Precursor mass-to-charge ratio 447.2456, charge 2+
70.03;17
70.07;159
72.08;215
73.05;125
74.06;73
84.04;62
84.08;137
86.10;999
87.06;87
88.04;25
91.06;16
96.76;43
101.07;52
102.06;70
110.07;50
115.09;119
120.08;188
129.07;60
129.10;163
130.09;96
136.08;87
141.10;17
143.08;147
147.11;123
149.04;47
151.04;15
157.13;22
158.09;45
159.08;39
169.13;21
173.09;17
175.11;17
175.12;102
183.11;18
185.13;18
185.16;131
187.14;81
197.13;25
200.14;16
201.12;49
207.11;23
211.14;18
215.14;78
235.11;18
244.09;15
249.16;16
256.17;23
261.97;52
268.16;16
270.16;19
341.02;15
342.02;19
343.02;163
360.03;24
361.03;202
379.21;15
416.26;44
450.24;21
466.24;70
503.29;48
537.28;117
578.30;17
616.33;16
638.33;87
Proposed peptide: AALTASGFR
ID confidence: 99%
Modifications: none
Elemental formula: C39H64N12O12
Theoretical neutral mass: 892.4767 Da
Intensity explained: 40%
Observed mass: 892.477 Da
Order not fixed by the main ion series: G7-F8
Ion assignments:
70.03;17 = ?
70.07;159 = ?
72.08;215 = ?
73.05;125 = ?
74.06;73 = T immonium
84.04;62 = ?
84.08;137 = ?
86.10;999 = L/I immonium
87.06;87 = ?
88.04;25 = ?
91.06;16 = ?
96.76;43 = ?
101.07;52 = ?
102.06;70 = ?
110.07;50 = ?
115.09;119 = a2
120.08;188 = F immonium
129.07;60 = ?
129.10;163 = ?
130.09;96 = ?
136.08;87 = ?
141.10;17 = ?
143.08;147 = b2
147.11;123 = ?
149.04;47 = ?
151.04;15 = ?
157.13;22 = ?
158.09;45 = y1-NH3
159.08;39 = ?
169.13;21 = ?
173.09;17 = ?
175.11;17 = ?
175.12;102 = y1
183.11;18 = ?
185.13;18 = ?
185.16;131 = ?
187.14;81 = ?
197.13;25 = ?
200.14;16 = ?
201.12;49 = ?
207.11;23 = ?
211.14;18 = ?
215.14;78 = ?
235.11;18 = ?
244.09;15 = ?
249.16;16 = ?
256.17;23 = b3
261.97;52 = ?
268.16;16 = ?
270.16;19 = ?
341.02;15 = ?
342.02;19 = ?
343.02;163 = ?
360.03;24 = ?
361.03;202 = ?
379.21;15 = y3
416.26;44 = ?
450.24;21 = ?
466.24;70 = y4
503.29;48 = ?
537.28;117 = y5
578.30;17 = ?
616.33;16 = ?
638.33;87 = y6

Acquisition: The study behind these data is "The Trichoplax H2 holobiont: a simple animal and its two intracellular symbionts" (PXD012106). Organism: Trichoplax sp. H2. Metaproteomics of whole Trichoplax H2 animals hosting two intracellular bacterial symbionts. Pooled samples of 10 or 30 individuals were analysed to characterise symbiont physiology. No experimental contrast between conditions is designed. Experimental condition: material: whole animals. Proteins were digested with trypsin. MS instrument: Q Exactive | fragmentation: HCD.